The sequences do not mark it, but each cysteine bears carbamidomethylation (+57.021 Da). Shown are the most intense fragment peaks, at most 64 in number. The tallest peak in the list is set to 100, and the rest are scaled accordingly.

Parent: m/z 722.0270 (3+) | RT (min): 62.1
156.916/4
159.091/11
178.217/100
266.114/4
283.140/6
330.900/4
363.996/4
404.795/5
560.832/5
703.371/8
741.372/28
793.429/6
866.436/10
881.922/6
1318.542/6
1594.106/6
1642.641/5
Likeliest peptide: FAK(+114.04)EIYPGQFQPSLCHK
Confidence: 0.60
Marked peaks: 741.372: y6 | 866.436: b6 | 703.371: b5 | 283.140: PGQ internal

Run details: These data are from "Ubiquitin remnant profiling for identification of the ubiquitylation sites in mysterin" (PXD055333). Origin (species): Homo sapiens. The peptides come from proteins digested with trypsin. The spectra come from Orbitrap Fusion Lumos, and fragmentation was by HCD.